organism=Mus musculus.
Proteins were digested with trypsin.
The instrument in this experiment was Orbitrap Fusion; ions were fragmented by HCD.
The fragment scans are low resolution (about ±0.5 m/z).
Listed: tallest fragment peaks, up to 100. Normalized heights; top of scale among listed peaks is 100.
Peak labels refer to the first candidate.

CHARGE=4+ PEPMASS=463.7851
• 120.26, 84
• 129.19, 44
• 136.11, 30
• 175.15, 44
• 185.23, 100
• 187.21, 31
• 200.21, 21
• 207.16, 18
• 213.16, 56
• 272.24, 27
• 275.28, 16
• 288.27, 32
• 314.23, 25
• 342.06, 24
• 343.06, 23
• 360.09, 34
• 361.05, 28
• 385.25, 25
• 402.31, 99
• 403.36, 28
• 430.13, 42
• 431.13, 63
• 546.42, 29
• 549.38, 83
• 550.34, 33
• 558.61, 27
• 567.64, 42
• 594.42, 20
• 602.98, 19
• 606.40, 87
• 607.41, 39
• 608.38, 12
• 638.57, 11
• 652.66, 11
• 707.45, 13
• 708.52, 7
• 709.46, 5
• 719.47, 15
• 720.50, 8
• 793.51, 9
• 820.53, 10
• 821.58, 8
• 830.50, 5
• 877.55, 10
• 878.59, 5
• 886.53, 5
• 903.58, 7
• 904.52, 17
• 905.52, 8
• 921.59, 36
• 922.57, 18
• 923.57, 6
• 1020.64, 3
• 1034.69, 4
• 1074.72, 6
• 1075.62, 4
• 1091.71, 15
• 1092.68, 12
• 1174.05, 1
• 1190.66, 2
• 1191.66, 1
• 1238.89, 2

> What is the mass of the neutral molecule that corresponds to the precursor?
1851.111 Da, where the mass equals 4 times (m/z − 1.00728).

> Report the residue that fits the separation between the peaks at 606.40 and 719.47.
The gap amounts to 113.07; the matching residue is leucine or isoleucine (L/I) at residue mass 113.08.

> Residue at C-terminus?
Arginine, symbol R.

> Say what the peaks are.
[(120.26, "F immonium"), (175.15, "y1+"), (185.23, "a2+"), (213.16, "b2+"), (275.28, "y4++"), (288.27, "y2+"), (314.23, "b3+"), (385.25, "y3-NH3+"), (402.31, "y3+"), (403.36, "y3+ isotope"), (549.38, "y4+"), (550.34, "y4+ isotope"), (558.61, "b11-H2O++"), (567.64, "b11++"), (606.40, "y5+"), (607.41, "y5+ isotope"), (652.66, "b13++"), (719.47, "y6+"), (720.50, "y6+ isotope"), (820.53, "y15++"), (877.55, "b8+"), (878.59, "b8+ isotope")]

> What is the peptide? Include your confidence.
IVTLKKPPGAQLGFNIR
Probability correct: 0.99